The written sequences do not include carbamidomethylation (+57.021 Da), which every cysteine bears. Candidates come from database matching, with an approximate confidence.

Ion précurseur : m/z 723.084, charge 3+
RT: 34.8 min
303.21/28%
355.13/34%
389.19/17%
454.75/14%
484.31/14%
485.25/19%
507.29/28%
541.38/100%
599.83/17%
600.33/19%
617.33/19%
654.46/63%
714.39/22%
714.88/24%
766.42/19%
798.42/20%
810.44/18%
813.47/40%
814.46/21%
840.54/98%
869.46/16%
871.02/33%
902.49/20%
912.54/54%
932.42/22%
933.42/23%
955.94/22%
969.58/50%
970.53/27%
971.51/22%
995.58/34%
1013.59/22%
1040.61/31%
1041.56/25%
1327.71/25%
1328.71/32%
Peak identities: 484.31 (b4); 507.29 (b9²⁺); 541.38 (y5); 599.83 (b11²⁺); 654.46 (y6); 813.47 (b7); 840.54 (y7); 912.54 (b8); 969.58 (y8); 995.58 (b9-H2O); 1013.59 (b9); 1040.61 (y9); 1327.71 (b12); 1328.71 (b12 13C)
Likeliest peptide: KLIESLEVTNAEWLPVVVK
Conf.: almost certain, 99%
Modifications: none | Explained intensity: 56% | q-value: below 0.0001 | Measured neutral mass: 2166.230 Da | Residues whose order the peaks leave open: K1-E4, S5-E7, P15-K19

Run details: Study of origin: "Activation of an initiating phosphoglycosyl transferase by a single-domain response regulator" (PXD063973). Derived from Myxococcus xanthus DK 1622. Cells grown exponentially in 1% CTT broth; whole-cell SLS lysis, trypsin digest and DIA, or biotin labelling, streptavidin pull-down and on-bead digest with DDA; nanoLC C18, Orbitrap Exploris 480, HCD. Sample details: strain: DK1622 background; material: cells. Cleaved with trypsin. The mass spectrometer used was Orbitrap Exploris 480, with HCD as the fragmentation method.